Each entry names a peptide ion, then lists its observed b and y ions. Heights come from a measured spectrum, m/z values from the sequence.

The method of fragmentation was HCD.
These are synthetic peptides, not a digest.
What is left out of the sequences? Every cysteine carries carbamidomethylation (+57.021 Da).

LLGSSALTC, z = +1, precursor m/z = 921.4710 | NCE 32
179.048 41 y1
227.175 28 b2
280.096 100 y2
284.197 20 b3
393.180 27 y3
529.298 77 b6
642.382 16 b7

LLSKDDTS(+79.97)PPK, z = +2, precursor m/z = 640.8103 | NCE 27
227.175 28 b2
244.166 20 y2
341.218 100 y3
484.210 11 y8^2+
527.726 62 y9^2+
584.268 28 y10^2+
609.264 14 y5
672.356 16 b6
773.404 8 b7
839.318 23 y7
967.413 12 y8
1054.445 63 y9

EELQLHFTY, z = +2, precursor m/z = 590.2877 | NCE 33
182.081 100 y1
259.092 80 b2
283.129 35 y2
284.132 3 y4^2+
372.177 6 b3
430.197 9 y3
500.235 5 b4
567.256 63 y4
613.319 4 b5
680.340 46 y5
750.378 17 b6
808.399 36 y6
897.446 8 b7
921.483 40 y7
998.494 6 b8
1050.526 6 y8

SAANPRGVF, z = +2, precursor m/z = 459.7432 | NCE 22
159.076 73 b2
166.086 40 y1
230.114 33 b3
288.169 3 y5^2+
344.156 29 b4
345.190 5 y6^2+
377.204 18 b8^2+
380.709 33 y7^2+
416.227 7 y8^2+
478.277 2 y4
575.330 100 y5
597.310 2 b6
654.332 2 b7
689.373 49 y6
753.400 26 b8
760.410 79 y7
831.447 2 y8

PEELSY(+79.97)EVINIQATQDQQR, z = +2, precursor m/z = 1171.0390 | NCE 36
175.119 23 y1
227.103 58 b2
356.145 97 b3
431.236 66 y3
469.229 38 b4
546.263 9 y4
556.261 8 b5
674.322 26 y5
775.369 35 y6
846.406 52 y7
928.334 40 b7
974.465 70 y8
1027.402 20 b8
1087.549 33 y9
1201.592 100 y10
1314.676 61 y11
1413.745 27 y12
1542.787 7 y13

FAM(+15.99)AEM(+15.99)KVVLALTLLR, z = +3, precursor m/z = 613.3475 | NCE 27
175.119 12 y1
219.113 16 b2
288.203 9 y2
308.213 5 y5^2+
366.148 12 b3
400.274 7 y7^2+
401.287 17 y3
421.183 10 b7^2+
470.717 49 b8^2+
502.335 66 y4
520.251 33 b9^2+
566.228 3 b5
576.793 21 b10^2+
612.312 22 b11^2+
615.419 73 y5
686.456 100 y6
701.429 5 y12^2+
713.263 9 b6
736.947 22 y13^2+
799.540 79 y7
810.465 34 y14^2+
841.358 9 b7
845.983 12 y15^2+
898.608 36 y8
940.427 28 b8
997.677 4 y9
1039.495 32 b9
1152.579 5 b10
1223.616 4 b11

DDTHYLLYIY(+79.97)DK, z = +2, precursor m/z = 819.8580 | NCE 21
147.113 6 y1
262.140 5 y2
469.168 19 b4
505.169 32 y3
618.253 23 y4
632.231 29 b5
654.307 28 y9^2+
704.831 100 y10^2+
745.315 29 b6
762.345 32 y11^2+
781.317 47 y5
858.399 43 b7
894.401 30 y6
1007.485 40 y7
1021.463 25 b8
1134.547 29 b9
1170.548 28 y8
1377.576 5 b10
1492.603 9 b11

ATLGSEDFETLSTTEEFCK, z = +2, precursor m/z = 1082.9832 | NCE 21
147.113 6 y1
173.092 2 b2
286.176 1 b3
307.143 18 y2
343.198 6 b4
430.230 6 b5
454.212 21 y3
559.272 10 b6
583.254 17 y4
674.299 17 b7
712.297 16 y5
813.345 21 y6
821.368 13 b8
911.888 3 y15^2+
914.392 33 y7
940.399 18 y16^2+
950.410 22 b9
996.941 41 y17^2+
1001.424 100 y8
1047.465 4 y18^2+
1051.458 14 b10
1114.509 32 y9
1164.542 18 b11
1215.556 52 y10
1251.574 6 b12
1344.599 34 y11
1352.622 2 b13
1453.669 1 b14
1491.667 17 y12
1582.712 3 b15
1606.694 21 y13
1735.737 10 y14
1822.769 6 y15
1858.823 2 b17
1879.790 8 y16
1992.874 1 y17

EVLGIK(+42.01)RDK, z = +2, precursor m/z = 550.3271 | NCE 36
147.113 4 y1
229.118 34 b2
262.140 2 y2
294.677 1 y4^2+
342.202 2 b3
351.219 6 y5^2+
379.730 27 y6^2+
399.224 2 b4
418.241 8 y3
436.272 45 y7^2+
485.806 5 y8^2+
588.346 30 y4
701.430 14 y5
758.452 100 y6
838.515 1 b7
871.536 64 y7
953.541 4 b8
970.604 2 y8

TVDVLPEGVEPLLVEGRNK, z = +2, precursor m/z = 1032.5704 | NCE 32
201.123 8 b2
316.150 45 b3
415.219 21 b4
474.278 8 y4
603.321 9 y5
768.923 19 y14^2+
815.473 6 y7
825.465 7 y15^2+
1025.610 27 y9
1154.653 14 y10
1253.721 6 y11
1310.743 17 y12
1439.785 6 y13
1536.838 100 y14
1649.922 10 y15

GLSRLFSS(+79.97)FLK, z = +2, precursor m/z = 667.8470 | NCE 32
147.113 100 y1
171.113 4 b2
260.197 59 y2
407.265 9 y3
414.246 11 b4
527.330 8 b5
674.398 15 b6
761.430 13 b7
1075.497 16 b9
1188.581 8 b10

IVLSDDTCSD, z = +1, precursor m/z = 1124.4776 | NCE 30
134.045 1 y1
213.160 100 b2
221.077 2 y2
326.244 26 b3
381.107 50 y3
413.276 10 b4
482.155 13 y4
528.303 6 b5
597.182 3 y5
643.330 13 b6
712.209 3 y6
744.377 13 b7
799.241 10 y7
912.325 13 y8

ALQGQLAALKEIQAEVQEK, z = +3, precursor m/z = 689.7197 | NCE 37
147.113 31 y1
185.128 100 b2
276.155 48 y2
313.187 36 b3
370.208 30 b4
404.214 52 y3
498.267 12 b5
503.282 71 y4
562.327 2 b11^2+
601.325 36 y10^2+
611.351 6 b6
632.325 37 y5
657.867 16 y11^2+
682.388 10 b7
693.385 14 y12^2+
703.362 81 y6
718.417 1 b14^2+
728.904 28 y13^2+
753.425 5 b8
785.446 14 y14^2+
831.421 53 y7
849.475 4 y15^2+
866.509 4 b9
877.986 23 y16^2+
942.015 7 y17^2+
944.505 51 y8
1073.547 69 y9
1123.647 10 b11
1201.642 48 y10
1314.726 19 y11
1385.763 20 y12
1456.801 16 y13
1569.885 5 y14